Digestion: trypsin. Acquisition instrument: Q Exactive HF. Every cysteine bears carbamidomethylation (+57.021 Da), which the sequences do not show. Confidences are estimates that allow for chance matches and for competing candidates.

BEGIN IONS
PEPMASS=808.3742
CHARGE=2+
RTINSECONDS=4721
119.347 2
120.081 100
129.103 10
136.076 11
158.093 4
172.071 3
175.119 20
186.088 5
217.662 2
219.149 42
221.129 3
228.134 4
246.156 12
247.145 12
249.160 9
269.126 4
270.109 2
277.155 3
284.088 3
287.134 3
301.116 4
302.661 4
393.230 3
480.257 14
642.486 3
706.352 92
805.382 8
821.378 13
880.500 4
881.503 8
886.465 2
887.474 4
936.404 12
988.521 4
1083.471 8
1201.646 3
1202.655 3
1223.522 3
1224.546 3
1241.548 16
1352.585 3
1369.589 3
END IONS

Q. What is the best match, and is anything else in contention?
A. FVQGTFDDPESFAR
Assignment confidence: 0.99

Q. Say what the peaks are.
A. 175.119 is y1, 246.156 is y2, 480.257 is y4, 706.352 is y6, 821.378 is y7, 936.404 is y8, 1083.471 is y9, 1241.548 is y11, 1369.589 is y12, 247.145 is b2, 1223.522 is b11, 158.093 is y1-NH3, 1352.585 is b12-H2O, 219.149 is a2, 186.088 is internal QG, 228.134 is internal VQ, 269.126 is internal QGT-H2O, 287.134 is internal QGT, 120.081 is imm. F

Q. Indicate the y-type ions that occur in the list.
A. y1, y2, y4, y6, y7, y8, y9, y11 and y12.

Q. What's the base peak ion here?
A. Ion: imm. F. m/z: 120.081. Corresponds to the immonium ion of phenylalanine.

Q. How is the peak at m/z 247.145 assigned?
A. What appears at m/z 247.145 is b2, namely the first 2 residues (FV), charge 1+.

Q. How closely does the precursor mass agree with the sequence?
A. We calculate m/z 808.3730, so the error is +1.5 ppm.